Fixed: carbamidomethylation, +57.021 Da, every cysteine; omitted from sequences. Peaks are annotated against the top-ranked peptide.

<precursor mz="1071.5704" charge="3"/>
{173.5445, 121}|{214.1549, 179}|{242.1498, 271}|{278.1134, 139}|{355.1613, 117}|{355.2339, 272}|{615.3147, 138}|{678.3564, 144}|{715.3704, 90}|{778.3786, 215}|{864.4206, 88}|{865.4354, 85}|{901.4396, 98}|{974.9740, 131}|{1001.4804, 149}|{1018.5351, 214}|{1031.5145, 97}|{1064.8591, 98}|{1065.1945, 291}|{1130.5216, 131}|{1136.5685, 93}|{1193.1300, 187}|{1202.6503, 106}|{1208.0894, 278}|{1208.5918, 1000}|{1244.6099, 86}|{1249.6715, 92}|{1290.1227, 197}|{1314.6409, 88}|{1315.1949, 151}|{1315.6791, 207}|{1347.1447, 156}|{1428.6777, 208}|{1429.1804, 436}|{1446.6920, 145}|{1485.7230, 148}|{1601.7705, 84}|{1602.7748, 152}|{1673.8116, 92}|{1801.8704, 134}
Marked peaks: y9 at 1018.5351; y11 +AL at 1202.6503; y22^2 at 1193.1300; y23^2 +I at 1249.6715; y24^2 +M at 1315.1949; b6 at 715.3704
Peptide call: LIEEVMIGEDKLIHFSGVALGEACTIVLR (60%)
Neutral mass: 3211.689 Da

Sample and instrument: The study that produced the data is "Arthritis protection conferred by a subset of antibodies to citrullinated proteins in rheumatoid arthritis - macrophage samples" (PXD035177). Species: Mus musculus. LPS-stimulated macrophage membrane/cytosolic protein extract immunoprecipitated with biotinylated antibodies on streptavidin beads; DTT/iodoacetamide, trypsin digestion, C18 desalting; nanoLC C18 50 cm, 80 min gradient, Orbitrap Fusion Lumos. Conditions of this sample: material: macrophage protein extract; treatment: LPS stimulation overnight; dose: 500 ng/ml LPS; extract: immunoprecipitation with biotinylated monoclonal antibody. Proteins were proteolysed with trypsin. Recorded with HCD fragmentation (instrument: Orbitrap Fusion Lumos).